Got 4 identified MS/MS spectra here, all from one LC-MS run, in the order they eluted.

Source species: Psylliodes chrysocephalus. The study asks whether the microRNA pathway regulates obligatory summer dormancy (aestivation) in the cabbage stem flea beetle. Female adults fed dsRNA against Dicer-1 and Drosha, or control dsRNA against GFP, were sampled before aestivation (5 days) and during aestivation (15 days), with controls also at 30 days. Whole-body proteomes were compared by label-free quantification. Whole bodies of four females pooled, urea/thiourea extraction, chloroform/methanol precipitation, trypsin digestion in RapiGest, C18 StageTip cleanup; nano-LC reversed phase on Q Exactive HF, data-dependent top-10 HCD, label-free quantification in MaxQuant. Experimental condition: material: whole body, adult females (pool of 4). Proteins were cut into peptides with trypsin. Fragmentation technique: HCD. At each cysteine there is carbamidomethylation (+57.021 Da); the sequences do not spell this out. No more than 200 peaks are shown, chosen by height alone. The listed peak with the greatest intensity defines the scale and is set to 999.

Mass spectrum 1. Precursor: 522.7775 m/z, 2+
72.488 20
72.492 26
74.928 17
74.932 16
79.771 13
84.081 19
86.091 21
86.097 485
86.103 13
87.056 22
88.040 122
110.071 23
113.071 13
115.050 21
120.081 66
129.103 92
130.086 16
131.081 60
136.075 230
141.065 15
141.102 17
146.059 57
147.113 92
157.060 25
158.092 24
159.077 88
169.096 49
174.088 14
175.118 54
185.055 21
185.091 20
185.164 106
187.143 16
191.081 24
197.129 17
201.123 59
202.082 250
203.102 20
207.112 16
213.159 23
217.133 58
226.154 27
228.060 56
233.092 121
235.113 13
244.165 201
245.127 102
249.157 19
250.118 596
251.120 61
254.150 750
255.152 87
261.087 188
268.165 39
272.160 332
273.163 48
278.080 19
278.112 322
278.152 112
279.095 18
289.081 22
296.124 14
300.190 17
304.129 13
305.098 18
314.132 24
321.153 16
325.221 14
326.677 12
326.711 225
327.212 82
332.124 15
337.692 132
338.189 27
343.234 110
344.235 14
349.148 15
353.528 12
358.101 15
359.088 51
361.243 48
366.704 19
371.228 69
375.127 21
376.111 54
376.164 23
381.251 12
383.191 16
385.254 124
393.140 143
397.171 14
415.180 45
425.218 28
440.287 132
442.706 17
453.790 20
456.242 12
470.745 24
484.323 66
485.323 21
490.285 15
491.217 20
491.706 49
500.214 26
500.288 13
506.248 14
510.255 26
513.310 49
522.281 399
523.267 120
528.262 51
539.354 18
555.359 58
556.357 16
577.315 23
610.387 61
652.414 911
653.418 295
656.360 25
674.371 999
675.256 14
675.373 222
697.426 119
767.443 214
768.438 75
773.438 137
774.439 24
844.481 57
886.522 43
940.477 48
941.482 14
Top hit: NYDPAVLPR (prob. 99%)
Marked peaks: immonium L/I (86.097); a(1) (87.056); immonium D (88.040); immonium Y (136.075); y(1)-NH3 (158.092); y(1) (175.118); a(2) (250.118); a(2) M+1 (251.120); b(2)-NH3 (261.087); int. PAV (268.165); b(2) (278.112); y(6)²⁺ (326.711); y(6)²⁺ M+1 (327.212); b(3)-H2O (375.127); b(3)-NH3 (376.111); int. PAVL (381.251); int. DPAV (383.191); y(3) (385.254); b(3) (393.140); y(4) (484.323); y(4) M+1 (485.323); y(5) (555.359); y(6) (652.414); y(6) M+1 (653.418); y(7) (767.443)

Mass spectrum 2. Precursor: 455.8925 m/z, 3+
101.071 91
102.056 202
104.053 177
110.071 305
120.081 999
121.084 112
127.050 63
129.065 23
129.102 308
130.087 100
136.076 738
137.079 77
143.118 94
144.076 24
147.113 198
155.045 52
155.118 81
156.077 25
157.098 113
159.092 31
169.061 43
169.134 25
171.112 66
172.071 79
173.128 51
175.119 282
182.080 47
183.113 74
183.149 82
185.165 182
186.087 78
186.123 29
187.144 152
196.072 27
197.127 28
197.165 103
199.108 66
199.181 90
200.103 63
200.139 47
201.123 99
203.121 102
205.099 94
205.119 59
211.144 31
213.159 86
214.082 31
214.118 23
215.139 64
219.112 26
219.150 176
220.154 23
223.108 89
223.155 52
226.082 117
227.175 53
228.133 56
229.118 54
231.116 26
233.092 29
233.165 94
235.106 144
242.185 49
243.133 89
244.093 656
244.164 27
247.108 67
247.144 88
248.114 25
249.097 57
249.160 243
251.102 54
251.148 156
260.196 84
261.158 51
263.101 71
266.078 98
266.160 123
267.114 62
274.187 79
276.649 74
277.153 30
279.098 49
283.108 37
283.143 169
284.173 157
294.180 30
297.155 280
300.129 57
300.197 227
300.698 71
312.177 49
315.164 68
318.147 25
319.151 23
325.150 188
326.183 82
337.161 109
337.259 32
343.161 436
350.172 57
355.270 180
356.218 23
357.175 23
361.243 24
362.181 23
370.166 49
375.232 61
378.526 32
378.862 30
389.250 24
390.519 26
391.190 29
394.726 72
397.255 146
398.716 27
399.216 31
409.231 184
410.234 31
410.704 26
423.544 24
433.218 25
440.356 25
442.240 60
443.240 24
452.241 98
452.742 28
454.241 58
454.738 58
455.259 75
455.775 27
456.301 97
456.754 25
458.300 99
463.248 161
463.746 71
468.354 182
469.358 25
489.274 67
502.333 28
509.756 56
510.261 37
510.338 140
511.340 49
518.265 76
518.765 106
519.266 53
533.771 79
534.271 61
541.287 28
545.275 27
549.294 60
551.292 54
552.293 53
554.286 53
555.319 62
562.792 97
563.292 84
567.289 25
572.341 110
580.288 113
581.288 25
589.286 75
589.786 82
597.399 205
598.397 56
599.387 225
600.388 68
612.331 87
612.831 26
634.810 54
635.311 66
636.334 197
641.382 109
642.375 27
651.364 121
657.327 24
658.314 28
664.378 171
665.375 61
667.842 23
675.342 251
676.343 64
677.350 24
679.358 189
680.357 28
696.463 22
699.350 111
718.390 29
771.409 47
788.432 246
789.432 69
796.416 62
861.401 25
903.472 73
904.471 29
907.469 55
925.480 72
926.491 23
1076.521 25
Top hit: NGQYDFMLLHK (prob. 99%)
Marked peaks: immonium Q (101.071); immonium M (104.053); immonium H (110.071); immonium F (120.081); immonium F M+1 (121.084); y(1)-H2O (129.102); y(1)-NH3 (130.087); immonium Y (136.076); immonium Y M+1 (137.079); a(2) (144.076); y(1) (147.113); b(2)-NH3 (155.045); b(2) (172.071); y(2)-H2O (266.160); b(3)-NH3 (283.108); y(2) (284.173); b(3) (300.129); y(6)²⁺ (394.726); y(3) (397.255); y(7)²⁺ (452.241); y(7)²⁺ M+1 (452.742); y(4) (510.338); y(4) M+1 (511.340); y(8)²⁺ (533.771); y(8)²⁺ M+1 (534.271); y(9)-NH3²⁺ (589.286); y(9)-NH3²⁺ M+1 (589.786); y(5) (641.382); y(7) (903.472); y(7) M+1 (904.471)

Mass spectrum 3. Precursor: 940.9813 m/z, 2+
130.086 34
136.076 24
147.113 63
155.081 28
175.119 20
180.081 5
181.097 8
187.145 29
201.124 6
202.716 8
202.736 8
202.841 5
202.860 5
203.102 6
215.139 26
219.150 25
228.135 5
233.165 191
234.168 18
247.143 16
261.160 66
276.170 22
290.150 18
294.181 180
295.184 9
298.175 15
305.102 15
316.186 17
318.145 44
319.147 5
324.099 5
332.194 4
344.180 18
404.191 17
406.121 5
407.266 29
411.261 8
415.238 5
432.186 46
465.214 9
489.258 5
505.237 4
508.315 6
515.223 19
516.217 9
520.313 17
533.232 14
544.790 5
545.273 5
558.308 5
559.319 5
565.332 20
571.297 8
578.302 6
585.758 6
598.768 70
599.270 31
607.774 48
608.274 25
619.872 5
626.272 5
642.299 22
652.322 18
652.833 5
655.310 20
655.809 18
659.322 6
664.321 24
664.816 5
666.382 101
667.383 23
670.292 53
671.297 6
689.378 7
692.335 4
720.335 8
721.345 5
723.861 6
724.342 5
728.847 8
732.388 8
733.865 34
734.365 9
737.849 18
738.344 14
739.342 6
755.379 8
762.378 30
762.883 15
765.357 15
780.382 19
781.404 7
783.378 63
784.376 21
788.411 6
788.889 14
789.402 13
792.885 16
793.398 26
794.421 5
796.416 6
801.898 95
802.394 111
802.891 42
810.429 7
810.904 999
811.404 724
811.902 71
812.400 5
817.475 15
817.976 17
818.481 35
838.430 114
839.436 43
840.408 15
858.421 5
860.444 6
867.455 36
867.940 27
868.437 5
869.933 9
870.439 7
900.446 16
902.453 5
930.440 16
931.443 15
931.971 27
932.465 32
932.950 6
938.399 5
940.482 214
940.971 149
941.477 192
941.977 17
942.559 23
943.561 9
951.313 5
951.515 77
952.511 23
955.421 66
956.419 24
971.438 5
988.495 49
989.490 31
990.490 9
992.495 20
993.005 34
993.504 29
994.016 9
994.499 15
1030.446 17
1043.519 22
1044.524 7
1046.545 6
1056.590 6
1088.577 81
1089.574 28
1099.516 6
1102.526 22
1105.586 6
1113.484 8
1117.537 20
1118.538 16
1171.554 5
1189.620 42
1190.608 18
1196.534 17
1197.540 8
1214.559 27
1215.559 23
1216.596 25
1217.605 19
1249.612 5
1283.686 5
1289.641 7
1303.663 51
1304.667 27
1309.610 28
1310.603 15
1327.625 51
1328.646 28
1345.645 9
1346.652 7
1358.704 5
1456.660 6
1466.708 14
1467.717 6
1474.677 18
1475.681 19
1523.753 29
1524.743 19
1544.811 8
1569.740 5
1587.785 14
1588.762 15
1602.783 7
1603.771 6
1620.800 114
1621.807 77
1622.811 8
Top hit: FLPGYNTHLGDTGTIFK (prob. 99%)
Marked peaks: y(1)-NH3 (130.086); immonium Y (136.076); y(1) (147.113); int. PG (155.081); int. TI-CO (187.145); int. TI (215.139); a(2) (233.165); a(2) M+1 (234.168); b(2) (261.160); y(2)-H2O (276.170); y(2) (294.181); y(2) M+1 (295.184); int. PGY (318.145); int. PGY M+1 (319.147); y(3) (407.266); b(4) (415.238); int. PGYN (432.186); y(4) (508.315); int. YNTH (516.217); int. PGYNT (533.232); y(10)²⁺ (544.790); y(5) (565.332); b(5) (578.302); y(6) (666.382); y(6) M+1 (667.383); int. PGYNTH (670.292); int. PGYNTH M+1 (671.297); b(6) (692.335); b(14)-H2O²⁺ (728.847); y(13)²⁺ (733.865); y(13)²⁺ M+1 (734.365); b(14)²⁺ (737.849); b(14)²⁺ M+1 (738.344); y(14)²⁺ (762.378); y(14)²⁺ M+1 (762.883); y(7) (781.404); b(7) (793.398); y(15)-H2O²⁺ (801.898); y(15)-NH3²⁺ (802.394); y(15)-NH3²⁺ M+1 (802.891); y(15)²⁺ (810.904); y(15)²⁺ M+1 (811.404); y(15)²⁺ M+2 (811.902); y(15)²⁺ M+3 (812.400); y(8) (838.430); y(8) M+1 (839.436); y(16)²⁺ (867.455); b(16)²⁺ (867.940); b(16)²⁺ M+1 (868.437); a(8) (902.453); b(8) (930.440); b(8) M+1 (931.443); parent-H2O²⁺ (931.971); parent-H2O²⁺ M+1 (932.465); y(9) (951.515); y(9) M+1 (952.511); b(9) (1043.519); b(9) M+1 (1044.524); y(10) (1088.577); y(10) M+1 (1089.574); y(11) (1189.620); y(12) (1303.663); y(12) M+1 (1304.667); b(14)-H2O (1456.660); y(13) (1466.708); y(13) M+1 (1467.717); b(14) (1474.677); b(14) M+1 (1475.681); y(14) (1523.753); y(14) M+1 (1524.743); b(15)-H2O (1569.740); b(15) (1587.785); y(15)-H2O (1602.783); y(15) (1620.800); y(15) M+1 (1621.807); y(15) M+2 (1622.811)

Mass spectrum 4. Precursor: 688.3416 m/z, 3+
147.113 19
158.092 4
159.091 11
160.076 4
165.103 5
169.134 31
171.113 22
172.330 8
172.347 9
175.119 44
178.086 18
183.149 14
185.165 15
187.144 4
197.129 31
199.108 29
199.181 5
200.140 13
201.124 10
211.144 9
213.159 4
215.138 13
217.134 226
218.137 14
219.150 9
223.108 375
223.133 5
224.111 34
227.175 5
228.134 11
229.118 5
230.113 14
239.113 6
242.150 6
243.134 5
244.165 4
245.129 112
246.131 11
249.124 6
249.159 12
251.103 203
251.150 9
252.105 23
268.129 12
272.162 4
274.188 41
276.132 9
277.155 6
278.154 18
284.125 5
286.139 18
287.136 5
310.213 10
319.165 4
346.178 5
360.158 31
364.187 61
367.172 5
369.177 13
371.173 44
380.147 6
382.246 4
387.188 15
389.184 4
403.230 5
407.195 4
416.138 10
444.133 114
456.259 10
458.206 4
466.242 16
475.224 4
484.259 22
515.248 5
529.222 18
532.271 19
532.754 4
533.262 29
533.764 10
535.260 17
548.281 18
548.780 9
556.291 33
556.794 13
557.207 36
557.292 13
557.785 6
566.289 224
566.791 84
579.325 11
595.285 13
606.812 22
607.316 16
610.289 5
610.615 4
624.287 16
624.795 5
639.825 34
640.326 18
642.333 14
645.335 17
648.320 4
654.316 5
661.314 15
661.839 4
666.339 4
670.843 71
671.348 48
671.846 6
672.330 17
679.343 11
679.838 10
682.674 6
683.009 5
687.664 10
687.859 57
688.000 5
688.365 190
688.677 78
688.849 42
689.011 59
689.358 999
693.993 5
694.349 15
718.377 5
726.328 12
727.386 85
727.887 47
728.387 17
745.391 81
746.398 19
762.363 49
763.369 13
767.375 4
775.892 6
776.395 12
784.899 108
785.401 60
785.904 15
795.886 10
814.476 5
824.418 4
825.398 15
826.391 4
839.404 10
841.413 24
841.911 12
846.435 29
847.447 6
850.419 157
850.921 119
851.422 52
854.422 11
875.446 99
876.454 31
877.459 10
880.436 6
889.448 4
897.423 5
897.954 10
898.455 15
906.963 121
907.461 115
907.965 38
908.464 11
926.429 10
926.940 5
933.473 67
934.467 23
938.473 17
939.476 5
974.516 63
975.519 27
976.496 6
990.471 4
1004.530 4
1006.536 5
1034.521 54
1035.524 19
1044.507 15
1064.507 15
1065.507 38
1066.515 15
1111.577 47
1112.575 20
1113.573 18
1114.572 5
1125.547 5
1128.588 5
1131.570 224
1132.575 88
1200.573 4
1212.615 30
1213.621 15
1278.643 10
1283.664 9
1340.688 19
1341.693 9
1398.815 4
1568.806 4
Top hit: SYLMDLGATHVLTEEEVR (prob. 99%)
Marked peaks: y(1)-NH3 (158.092); int. LG (171.113); y(1) (175.119); int. VL-CO (185.165); int. LT-CO (187.144); int. LT-H2O (197.129); int. DL-CO (201.124); int. VL (213.159); int. LT (215.138); a(2) (223.108); a(2) M+1 (224.111); int. DL (229.118); int. GAT (230.113); int. TH (239.113); int. LGA (242.150); int. YL-CO (249.159); b(2) (251.103); b(2) M+1 (252.105); y(2) (274.188); int. YL (277.155); int. DLG (286.139); b(3)-H2O (346.178); int. LMD (360.158); b(3) (364.187); int. GATH (367.172); y(3) (403.230); y(4)-NH3 (515.248); y(4) (532.271); y(9)²⁺ (556.291); y(9)²⁺ M+1 (556.794); y(9)²⁺ M+2 (557.292); y(10)²⁺ (606.812); y(10)²⁺ M+1 (607.316); y(11)²⁺ (642.333); y(5) (661.314); y(12)-H2O²⁺ (661.839); y(12)²⁺ (670.843); y(12)²⁺ M+1 (671.348); y(12)²⁺ M+2 (671.846); y(13)-H2O²⁺ (718.377); y(13)²⁺ (727.386); y(13)²⁺ M+1 (727.887); y(13)²⁺ M+2 (728.387); y(6) (762.363); y(6) M+1 (763.369); y(14)-H2O²⁺ (775.892); y(14)²⁺ (784.899); y(14)²⁺ M+1 (785.401); y(14)²⁺ M+2 (785.904); y(15)-H2O²⁺ (841.413); y(15)-H2O²⁺ M+1 (841.911); y(15)²⁺ (850.419); y(15)²⁺ M+1 (850.921); y(15)²⁺ M+2 (851.422); y(7) (875.446); y(7) M+1 (876.454); y(7) M+2 (877.459); y(16)-H2O²⁺ (897.954); y(16)-NH3²⁺ (898.455); y(16)²⁺ (906.963); y(16)²⁺ M+1 (907.461); y(16)²⁺ M+2 (907.965); y(16)²⁺ M+3 (908.464); y(8) (974.516); y(8) M+1 (975.519); y(9) (1111.577); y(9) M+1 (1112.575); y(9) M+2 (1113.573); y(9) M+3 (1114.572); y(10) (1212.615); y(10) M+1 (1213.621); y(11) (1283.664); y(12) (1340.688); y(12) M+1 (1341.693)